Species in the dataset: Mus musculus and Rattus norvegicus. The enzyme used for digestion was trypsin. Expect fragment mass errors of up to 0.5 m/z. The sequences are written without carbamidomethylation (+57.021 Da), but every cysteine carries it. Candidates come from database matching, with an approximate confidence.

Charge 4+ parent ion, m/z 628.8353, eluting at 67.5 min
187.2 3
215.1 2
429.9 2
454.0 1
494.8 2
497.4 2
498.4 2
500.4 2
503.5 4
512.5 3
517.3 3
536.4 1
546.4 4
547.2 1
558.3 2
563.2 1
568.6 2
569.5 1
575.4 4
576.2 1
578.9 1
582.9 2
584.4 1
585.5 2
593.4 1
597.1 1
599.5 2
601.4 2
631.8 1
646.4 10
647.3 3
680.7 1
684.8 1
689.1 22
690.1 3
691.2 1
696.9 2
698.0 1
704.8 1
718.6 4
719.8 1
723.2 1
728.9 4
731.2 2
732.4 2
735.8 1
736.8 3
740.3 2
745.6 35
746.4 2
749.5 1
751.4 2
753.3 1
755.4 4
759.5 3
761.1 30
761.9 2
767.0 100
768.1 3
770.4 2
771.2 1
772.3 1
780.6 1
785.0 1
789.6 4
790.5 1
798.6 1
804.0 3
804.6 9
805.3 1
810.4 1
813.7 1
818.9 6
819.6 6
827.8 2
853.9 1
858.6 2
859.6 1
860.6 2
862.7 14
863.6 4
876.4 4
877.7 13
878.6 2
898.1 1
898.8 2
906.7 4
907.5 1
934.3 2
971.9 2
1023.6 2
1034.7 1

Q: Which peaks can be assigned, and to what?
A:
y19^3: 767.0
y12^2: 745.6
y19-H2O^3: 761.1
y11^2: 689.1
y14^2: 862.7
b15^2: 877.7
y5: 646.4
b8: 876.4
y7: 906.7
b6: 718.6
b14^2: 804.0
y6: 759.5
a2: 187.2
b9^2: 512.5
y5 iso1: 647.3
y4: 517.3
b16^2: 934.3
b9: 1023.6
y16^2: 971.9
y7 iso1: 907.5
b6 iso1: 719.8

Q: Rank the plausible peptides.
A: TLNNKFASFIDKVQFLEQQNK, 99%